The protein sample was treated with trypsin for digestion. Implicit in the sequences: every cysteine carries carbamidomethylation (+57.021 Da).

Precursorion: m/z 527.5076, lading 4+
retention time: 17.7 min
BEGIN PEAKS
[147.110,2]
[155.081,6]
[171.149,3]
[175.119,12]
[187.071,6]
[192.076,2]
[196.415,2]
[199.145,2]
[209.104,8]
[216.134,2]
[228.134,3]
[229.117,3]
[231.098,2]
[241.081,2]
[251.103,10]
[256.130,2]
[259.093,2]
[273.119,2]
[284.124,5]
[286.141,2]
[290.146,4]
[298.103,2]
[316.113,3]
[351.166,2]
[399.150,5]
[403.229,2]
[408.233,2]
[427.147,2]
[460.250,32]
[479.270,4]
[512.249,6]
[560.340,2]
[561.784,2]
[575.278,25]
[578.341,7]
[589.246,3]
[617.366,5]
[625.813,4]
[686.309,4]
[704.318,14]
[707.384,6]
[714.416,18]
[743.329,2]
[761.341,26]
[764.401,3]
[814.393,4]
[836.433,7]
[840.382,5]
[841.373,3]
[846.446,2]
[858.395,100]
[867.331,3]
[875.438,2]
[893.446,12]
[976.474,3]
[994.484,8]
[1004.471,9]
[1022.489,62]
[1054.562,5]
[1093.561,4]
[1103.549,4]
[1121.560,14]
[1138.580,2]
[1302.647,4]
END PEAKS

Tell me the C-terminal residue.
Arginine (R).

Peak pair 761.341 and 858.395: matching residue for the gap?
The gap amounts to 97.054; the matching residue is proline (P) at residue mass 97.053.

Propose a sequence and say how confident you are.
AHKAAVEEGEVQPGEDGLDR, very strong, 99%

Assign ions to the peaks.
858.395 -> y8; 1022.489 -> b10; 460.250 -> y4; 761.341 -> y7; 575.278 -> y5; 1121.560 -> b11; 704.318 -> y6; 175.119 -> y1; 893.446 -> b9; 1004.471 -> b10-H2O; 209.104 -> b2; 836.433 -> b8; 578.341 -> b6; 707.384 -> b7; 187.071 -> int(EG); 155.081 -> int(PG); 284.124 -> int(PGE); 399.150 -> int(PGED); 840.382 -> y8-H2O; 686.309 -> y6-H2O; 1103.549 -> b11-H2O; 290.146 -> y2; 1093.561 -> a11; 479.270 -> b5; 229.117 -> int(VE); 228.134 -> int(VQ); 841.373 -> y8-NH3; 316.113 -> int(EEG); 298.103 -> int(EEG-H2O); 743.329 -> y7-H2O; 241.081 -> int(EE-H2O); 273.119 -> y2-NH3; 286.141 -> int(GEV); 259.093 -> int(EE); 408.233 -> b4; 403.229 -> y3; 231.098 -> int(EE-CO); 875.438 -> b9-H2O
Looks chimeric with: DYSKEEDPGVQSVK/3 at m/z 527.58, with 560.340 -> y5; 714.416 -> y7; 867.331 -> b7; 1302.647 -> y12